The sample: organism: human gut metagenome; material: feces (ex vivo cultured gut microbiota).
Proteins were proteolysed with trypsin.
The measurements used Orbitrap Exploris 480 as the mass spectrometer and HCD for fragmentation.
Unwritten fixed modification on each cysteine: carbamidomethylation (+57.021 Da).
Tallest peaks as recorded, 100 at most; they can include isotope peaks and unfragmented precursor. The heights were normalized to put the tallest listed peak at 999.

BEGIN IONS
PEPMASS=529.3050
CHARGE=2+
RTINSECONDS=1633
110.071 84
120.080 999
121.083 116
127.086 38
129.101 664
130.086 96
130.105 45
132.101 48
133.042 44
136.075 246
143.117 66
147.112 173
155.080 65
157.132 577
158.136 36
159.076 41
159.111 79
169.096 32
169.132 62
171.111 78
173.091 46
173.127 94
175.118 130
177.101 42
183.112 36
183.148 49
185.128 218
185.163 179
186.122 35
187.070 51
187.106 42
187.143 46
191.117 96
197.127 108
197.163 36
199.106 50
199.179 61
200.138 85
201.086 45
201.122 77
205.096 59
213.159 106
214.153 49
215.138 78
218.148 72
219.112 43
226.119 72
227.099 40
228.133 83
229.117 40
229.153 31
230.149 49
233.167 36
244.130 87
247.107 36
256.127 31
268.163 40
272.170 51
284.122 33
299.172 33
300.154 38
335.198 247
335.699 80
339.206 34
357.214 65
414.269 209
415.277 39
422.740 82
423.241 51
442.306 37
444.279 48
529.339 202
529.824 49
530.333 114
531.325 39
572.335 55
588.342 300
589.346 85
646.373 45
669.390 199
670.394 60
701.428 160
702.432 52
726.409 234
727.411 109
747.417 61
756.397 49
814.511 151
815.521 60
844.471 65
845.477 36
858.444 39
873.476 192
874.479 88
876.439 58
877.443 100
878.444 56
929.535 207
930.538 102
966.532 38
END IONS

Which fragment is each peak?
120.080 immonium F
121.083 immonium F 13C
129.101 y1-18
130.086 y1-17
130.105 y1-18 13C
147.112 y1
157.132 a2
158.136 a2 13C
185.128 b2
200.138 y2-18
201.122 y2-17
218.148 y2
256.127 int. PGT
268.163 int. PVA
335.198 y7^2
335.699 y7^2 13C
414.269 y4
415.277 y4 13C
572.335 y6
669.390 y7
670.394 y7 13C
726.409 y8
727.411 y8 13C
873.476 y9
874.479 y9 13C

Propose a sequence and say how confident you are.
AIFGPGTPVAK (0.99)

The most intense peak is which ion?
Assignment for m/z 120.080: immonium F, i.e. the immonium ion of phenylalanine.

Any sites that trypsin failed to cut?
No missed sites.

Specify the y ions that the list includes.
y1, y2, y4, y6, y7, y8 and y9.

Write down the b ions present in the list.
b2.